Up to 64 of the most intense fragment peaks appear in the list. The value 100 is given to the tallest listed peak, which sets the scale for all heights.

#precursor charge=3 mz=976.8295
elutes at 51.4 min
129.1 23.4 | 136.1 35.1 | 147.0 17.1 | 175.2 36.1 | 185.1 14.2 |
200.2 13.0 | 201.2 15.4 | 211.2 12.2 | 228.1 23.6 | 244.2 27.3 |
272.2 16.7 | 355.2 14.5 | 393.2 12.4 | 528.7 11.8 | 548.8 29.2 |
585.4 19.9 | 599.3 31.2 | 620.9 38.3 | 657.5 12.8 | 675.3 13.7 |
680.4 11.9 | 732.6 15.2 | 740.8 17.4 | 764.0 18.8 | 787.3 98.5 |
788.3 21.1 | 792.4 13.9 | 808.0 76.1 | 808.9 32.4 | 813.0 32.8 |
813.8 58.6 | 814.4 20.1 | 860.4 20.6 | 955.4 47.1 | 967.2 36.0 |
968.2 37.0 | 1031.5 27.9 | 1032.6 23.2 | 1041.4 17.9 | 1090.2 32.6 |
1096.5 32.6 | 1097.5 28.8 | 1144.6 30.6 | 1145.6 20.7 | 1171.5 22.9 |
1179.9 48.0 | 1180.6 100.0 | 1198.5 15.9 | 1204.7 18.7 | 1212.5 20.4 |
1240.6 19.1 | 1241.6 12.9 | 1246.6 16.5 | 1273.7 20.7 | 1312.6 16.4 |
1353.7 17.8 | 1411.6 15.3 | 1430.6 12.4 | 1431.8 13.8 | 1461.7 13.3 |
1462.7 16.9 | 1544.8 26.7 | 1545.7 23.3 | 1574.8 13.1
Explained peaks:
136.1 Y immonium
175.2 y1
185.1 a2
355.2 a4
548.8 y9^2
585.4 b11^2
599.3 y10^2
620.9 b12^2
675.3 y5-NH3
860.4 b9-H2O
1041.4 b10
1096.5 y9
1204.7 y21^2
1240.6 b12
1241.6 b12 isotope
1312.6 y11
1353.7 b13
1411.6 y12
1574.8 y13
Candidate: IVGIHTEGAYQAIYVDTPGLHMEEKR via the M+1 peak
Chance of being right: 0.35
Alternative assignments: IVGIHTEGAYQ(deam)AIYVDTPGLHMEEKR 0.05

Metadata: The peptides come from proteins digested with trypsin. Instrument = Orbitrap Fusion; fragmentation = HCD. Fragment tolerance: 0.5 m/z.